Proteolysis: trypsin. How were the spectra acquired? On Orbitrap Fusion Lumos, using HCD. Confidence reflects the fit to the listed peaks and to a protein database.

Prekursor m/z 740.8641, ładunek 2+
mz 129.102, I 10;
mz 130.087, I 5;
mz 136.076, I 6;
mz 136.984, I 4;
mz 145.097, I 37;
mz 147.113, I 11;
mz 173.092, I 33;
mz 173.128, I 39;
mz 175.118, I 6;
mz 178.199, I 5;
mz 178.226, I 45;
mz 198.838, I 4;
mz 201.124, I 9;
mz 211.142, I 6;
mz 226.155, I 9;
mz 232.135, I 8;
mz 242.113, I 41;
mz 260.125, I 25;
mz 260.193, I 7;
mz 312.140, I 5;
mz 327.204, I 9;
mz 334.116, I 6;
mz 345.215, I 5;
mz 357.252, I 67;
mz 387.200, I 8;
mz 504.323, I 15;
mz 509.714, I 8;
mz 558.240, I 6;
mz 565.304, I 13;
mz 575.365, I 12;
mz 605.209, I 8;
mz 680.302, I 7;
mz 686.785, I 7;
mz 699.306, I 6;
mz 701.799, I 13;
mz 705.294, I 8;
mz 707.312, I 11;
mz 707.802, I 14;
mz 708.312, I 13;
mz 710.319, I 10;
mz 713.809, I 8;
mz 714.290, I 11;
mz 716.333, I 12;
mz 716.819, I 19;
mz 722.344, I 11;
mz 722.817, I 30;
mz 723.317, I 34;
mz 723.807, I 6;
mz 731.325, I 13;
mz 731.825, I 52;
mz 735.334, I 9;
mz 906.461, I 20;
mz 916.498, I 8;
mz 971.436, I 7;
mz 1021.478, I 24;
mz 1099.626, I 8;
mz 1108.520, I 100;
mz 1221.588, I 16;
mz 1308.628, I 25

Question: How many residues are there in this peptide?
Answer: Residues: 14.

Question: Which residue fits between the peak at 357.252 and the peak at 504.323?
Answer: With a residue mass of 147.068, phenylalanine (F) matches the gap of 147.071.

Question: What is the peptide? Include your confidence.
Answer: TASISDSEDAFPLK
Posterior probability: 99%

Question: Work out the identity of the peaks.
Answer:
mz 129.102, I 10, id y1-H2O;
mz 130.087, I 5, id y1-NH3;
mz 136.076, I 6, id ?;
mz 136.984, I 4, id ?;
mz 145.097, I 37, id a2;
mz 147.113, I 11, id y1;
mz 173.092, I 33, id b2;
mz 173.128, I 39, id internal SI-CO;
mz 175.118, I 6, id ?;
mz 178.199, I 5, id ?;
mz 178.226, I 45, id ?;
mz 198.838, I 4, id ?;
mz 201.124, I 9, id internal SI;
mz 211.142, I 6, id internal PL;
mz 226.155, I 9, id ?;
mz 232.135, I 8, id ?;
mz 242.113, I 41, id b3-H2O;
mz 260.125, I 25, id b3;
mz 260.193, I 7, id y2;
mz 312.140, I 5, id ?;
mz 327.204, I 9, id ?;
mz 334.116, I 6, id ?;
mz 345.215, I 5, id ?;
mz 357.252, I 67, id y3;
mz 387.200, I 8, id ?;
mz 504.323, I 15, id y4;
mz 509.714, I 8, id ?;
mz 558.240, I 6, id ?;
mz 565.304, I 13, id ?;
mz 575.365, I 12, id y5;
mz 605.209, I 8, id ?;
mz 680.302, I 7, id ?;
mz 686.785, I 7, id ?;
mz 699.306, I 6, id ?;
mz 701.799, I 13, id ?;
mz 705.294, I 8, id ?;
mz 707.312, I 11, id ?;
mz 707.802, I 14, id ?;
mz 708.312, I 13, id ?;
mz 710.319, I 10, id ?;
mz 713.809, I 8, id ?;
mz 714.290, I 11, id ?;
mz 716.333, I 12, id ?;
mz 716.819, I 19, id ?;
mz 722.344, I 11, id ?;
mz 722.817, I 30, id ?;
mz 723.317, I 34, id ?;
mz 723.807, I 6, id ?;
mz 731.325, I 13, id ?;
mz 731.825, I 52, id ?;
mz 735.334, I 9, id ?;
mz 906.461, I 20, id y8;
mz 916.498, I 8, id ?;
mz 971.436, I 7, id ?;
mz 1021.478, I 24, id y9;
mz 1099.626, I 8, id ?;
mz 1108.520, I 100, id y10;
mz 1221.588, I 16, id y11;
mz 1308.628, I 25, id y12